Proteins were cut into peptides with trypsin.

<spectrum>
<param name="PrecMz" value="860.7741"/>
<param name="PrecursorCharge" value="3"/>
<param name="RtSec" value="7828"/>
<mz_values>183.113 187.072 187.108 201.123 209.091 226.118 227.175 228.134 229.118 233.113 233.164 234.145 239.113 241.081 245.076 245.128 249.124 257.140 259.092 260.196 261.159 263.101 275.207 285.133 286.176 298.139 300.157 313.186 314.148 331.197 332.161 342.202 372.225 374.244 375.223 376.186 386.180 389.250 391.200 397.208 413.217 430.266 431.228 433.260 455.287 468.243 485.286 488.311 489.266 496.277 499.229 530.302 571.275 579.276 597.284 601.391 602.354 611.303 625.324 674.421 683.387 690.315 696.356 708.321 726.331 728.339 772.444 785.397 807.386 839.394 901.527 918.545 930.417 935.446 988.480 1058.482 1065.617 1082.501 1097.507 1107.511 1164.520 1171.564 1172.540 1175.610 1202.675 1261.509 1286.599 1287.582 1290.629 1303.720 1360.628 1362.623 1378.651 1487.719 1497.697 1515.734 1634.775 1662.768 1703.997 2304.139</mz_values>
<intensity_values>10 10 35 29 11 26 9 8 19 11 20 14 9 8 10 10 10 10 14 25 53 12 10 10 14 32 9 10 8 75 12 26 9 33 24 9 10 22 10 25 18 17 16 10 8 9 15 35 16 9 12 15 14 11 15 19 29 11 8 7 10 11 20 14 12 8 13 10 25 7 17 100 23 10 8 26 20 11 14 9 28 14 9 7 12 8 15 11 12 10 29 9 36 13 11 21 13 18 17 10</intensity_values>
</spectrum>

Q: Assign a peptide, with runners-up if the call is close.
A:
* KFDESTVQNDITHFPFSVVNKK: 0.99

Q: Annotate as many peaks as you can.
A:
- y2, 275.207
- int. SVV, 286.176
- int. VVN, 313.186
- int. PFS-H2O, 314.148
- int. PFS, 332.161
- y3-NH3, 372.225
- int. THF, 386.180
- y3, 389.250
- b3, 391.200
- int. PFSV, 431.228
- y4, 488.311
- int. PFSVV, 530.302
- y6, 674.421
- b6-H2O, 690.315
- b6, 708.321
- b7, 807.386
- y8-NH3, 901.527
- y8, 918.545
- b8, 935.446
- b17-H2O++, 988.480
- y9, 1065.617
- b10, 1164.520
- y10, 1202.675
- y11, 1303.720
- b12-H2O, 1360.628
- b12, 1378.651
- a13, 1487.719
- b13-H2O, 1497.697
- b13, 1515.734
- a14, 1634.775
- b14, 1662.768

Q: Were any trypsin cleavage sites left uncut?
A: The enzyme failed to cut after K1 and K21, giving a count of 2.